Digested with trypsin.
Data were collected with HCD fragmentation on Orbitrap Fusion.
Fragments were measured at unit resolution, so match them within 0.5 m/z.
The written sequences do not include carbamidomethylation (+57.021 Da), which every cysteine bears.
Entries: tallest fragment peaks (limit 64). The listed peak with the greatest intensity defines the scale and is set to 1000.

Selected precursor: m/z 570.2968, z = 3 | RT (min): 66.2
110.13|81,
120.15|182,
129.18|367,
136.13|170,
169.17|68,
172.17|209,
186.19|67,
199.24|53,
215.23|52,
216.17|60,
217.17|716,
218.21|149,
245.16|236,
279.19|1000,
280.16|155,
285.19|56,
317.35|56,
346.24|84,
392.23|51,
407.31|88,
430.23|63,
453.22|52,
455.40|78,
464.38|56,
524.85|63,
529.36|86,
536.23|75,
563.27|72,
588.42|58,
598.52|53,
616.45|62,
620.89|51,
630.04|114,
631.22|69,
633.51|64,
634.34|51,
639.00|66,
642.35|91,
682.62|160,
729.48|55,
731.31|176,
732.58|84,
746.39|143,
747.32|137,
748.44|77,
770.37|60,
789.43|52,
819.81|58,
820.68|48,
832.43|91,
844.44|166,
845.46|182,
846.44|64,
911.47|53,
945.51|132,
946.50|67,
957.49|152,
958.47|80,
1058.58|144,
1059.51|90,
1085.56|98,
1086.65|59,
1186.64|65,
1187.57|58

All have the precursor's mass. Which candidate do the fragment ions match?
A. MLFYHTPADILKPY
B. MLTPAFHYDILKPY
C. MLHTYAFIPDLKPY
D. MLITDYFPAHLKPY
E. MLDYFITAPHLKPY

B fits best.

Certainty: near certain
Fragment ions:
- imm. H, 110.13
- imm. F, 120.15
- imm. Y, 136.13
- a2, 217.17
- b2, 245.16
- y2, 279.19
- y5 2+, 317.35
- b3, 346.24
- y3, 407.31
- y8 2+, 524.85
- y9 2+, 598.52
- y5-NH3, 616.45
- y5, 633.51
- y11 2+, 682.62
- y6-NH3, 731.31
- y13 2+, 789.43
- y7, 911.47
- b9-H2O, 1058.58
- b9-H2O M+1, 1059.51